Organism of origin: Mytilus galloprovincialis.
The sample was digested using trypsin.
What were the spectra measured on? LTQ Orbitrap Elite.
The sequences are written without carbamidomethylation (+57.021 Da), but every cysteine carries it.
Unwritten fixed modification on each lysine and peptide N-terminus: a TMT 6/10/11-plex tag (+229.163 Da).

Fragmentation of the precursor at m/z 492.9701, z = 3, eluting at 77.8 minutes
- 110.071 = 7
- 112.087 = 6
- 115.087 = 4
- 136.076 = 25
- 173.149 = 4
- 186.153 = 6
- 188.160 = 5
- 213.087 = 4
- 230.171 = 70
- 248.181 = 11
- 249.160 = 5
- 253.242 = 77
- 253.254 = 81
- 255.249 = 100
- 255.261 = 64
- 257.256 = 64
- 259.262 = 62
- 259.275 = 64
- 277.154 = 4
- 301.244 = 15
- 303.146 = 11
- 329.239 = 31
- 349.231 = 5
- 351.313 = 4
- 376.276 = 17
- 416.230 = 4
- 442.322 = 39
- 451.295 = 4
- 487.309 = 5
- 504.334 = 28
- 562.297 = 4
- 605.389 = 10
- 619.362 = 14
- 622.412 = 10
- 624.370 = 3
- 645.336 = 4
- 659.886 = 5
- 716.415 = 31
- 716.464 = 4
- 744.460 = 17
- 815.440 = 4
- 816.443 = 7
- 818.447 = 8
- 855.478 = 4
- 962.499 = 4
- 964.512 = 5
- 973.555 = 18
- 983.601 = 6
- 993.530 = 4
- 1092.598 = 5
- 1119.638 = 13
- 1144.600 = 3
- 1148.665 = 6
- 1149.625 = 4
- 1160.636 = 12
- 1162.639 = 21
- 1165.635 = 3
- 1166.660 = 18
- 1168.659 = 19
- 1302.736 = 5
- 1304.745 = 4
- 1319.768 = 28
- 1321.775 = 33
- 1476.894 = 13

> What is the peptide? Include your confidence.
VLYRPDQK
Reliability: 99%

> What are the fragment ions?
y1+: 376.276
y2+: 504.334
y3+: 619.362
y4+: 716.415
y7+: 1148.665
b1+: 329.239
b2+: 442.322
b3+: 605.389
y2-NH3+: 487.309
b4-NH3+: 744.460
a1+: 301.244
precursor+: 1476.894
immonium R-NH3: 112.087
immonium Y: 136.076
whole tag: 230.171

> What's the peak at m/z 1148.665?
The peak at m/z 1148.665 is assigned to y7+, which represents the last 7 residues (LYRPDQK), charge 1+.

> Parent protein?
Prohibitin (MGAL_10B003470, A0A8B6BJW5), residues 108 to 115.

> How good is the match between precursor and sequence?
Calc. m/z 492.9695, error +1.3 ppm.

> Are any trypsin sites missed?
The peptide contains none.